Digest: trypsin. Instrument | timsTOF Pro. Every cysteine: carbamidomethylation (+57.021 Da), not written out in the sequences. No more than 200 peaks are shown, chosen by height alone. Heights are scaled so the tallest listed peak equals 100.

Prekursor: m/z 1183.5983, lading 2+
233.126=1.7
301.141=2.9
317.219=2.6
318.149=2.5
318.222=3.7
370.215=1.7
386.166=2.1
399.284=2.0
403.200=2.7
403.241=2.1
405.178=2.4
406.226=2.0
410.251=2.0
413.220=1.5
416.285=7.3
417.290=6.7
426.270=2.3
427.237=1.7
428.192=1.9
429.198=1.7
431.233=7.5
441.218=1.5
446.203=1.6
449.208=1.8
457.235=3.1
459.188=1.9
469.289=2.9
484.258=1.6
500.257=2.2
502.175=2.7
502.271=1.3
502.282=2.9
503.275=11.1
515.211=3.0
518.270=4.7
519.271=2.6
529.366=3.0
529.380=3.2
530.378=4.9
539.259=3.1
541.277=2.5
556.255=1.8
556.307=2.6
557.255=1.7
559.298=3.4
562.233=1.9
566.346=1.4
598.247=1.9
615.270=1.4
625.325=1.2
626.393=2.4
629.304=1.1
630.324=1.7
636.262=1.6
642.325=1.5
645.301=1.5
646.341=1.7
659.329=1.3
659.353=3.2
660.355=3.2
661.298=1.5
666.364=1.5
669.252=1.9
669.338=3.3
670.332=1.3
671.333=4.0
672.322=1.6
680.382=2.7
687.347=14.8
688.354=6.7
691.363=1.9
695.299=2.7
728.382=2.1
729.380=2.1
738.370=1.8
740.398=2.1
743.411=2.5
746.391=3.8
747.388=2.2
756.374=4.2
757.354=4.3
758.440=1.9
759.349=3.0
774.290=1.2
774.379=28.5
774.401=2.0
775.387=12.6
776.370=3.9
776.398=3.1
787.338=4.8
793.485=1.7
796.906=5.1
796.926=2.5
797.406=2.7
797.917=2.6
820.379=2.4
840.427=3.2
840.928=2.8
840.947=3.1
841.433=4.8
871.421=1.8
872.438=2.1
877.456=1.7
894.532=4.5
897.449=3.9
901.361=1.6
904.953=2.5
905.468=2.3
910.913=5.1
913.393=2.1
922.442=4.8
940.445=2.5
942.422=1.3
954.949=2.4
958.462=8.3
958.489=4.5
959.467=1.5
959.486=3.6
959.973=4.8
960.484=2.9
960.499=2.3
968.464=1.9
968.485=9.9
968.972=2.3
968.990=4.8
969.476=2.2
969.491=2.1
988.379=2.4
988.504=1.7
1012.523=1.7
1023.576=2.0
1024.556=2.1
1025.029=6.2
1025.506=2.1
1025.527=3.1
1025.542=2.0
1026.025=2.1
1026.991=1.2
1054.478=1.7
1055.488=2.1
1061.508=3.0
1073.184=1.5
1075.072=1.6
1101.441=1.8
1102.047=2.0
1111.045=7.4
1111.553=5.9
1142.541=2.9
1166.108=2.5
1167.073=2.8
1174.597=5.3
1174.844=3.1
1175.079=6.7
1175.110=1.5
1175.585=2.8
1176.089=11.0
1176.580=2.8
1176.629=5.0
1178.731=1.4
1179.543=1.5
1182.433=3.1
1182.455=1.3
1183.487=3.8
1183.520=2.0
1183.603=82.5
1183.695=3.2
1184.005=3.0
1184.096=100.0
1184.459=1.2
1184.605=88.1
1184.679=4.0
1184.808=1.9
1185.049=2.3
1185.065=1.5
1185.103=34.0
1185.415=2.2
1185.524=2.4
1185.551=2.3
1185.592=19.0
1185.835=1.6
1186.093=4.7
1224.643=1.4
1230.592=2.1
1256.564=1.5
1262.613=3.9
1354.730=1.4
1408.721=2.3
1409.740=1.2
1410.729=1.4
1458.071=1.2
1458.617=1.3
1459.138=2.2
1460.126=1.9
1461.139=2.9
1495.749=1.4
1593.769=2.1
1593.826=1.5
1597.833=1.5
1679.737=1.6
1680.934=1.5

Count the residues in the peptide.
23 residues in total.

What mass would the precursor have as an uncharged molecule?
Neutral mass = 2 × (m/z − 1.00728) = 2365.182 Da.

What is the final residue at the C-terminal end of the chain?
Lysine [K].

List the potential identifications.
MSVIAGQSPSPSSNETTYIVAVK
Confidence in the match: secure, 99%

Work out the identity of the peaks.
317.219: y3
318.149: b3
386.166: int(PSSN)
413.220: b4-H2O
416.285: y4
431.233: b4
484.258: b5-H2O
502.271: b5
515.211: int(PSSNE)
529.366: y5
541.277: b6-H2O
559.298: b6
659.353: a7
669.338: b7-H2O
670.332: b7-NH3
687.347: b7
688.354: b7 isotope
746.391: a8
747.388: a8 isotope
756.374: b8-H2O
757.354: b8-NH3
774.379: b8
775.387: b8 isotope
793.485: y7
796.906: y15++
797.406: y15++ isotope
840.427: y16++
840.928: y16++ isotope
841.433: y16++ 2nd isotope
871.421: b9
894.532: y8
940.445: b10-H2O
958.462: b10
959.467: b10 isotope
959.973: y19-NH3++
968.485: y19++
968.990: y19++ isotope
969.491: y19++ 2nd isotope
1023.576: y9
1025.029: y20++
1025.527: y20++ isotope
1026.025: y20++ 2nd isotope
1142.541: b12
1174.597: precursor-H2O++
1175.079: precursor-NH3++
1175.585: precursor-NH3++ isotope
1183.603: precursor++
1184.096: precursor++ isotope
1184.605: precursor++ 2nd isotope
1224.643: y11
1408.721: y13
1495.749: y14

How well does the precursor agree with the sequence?
Since the calculated m/z is 1183.5990, the error works out to -0.6 ppm.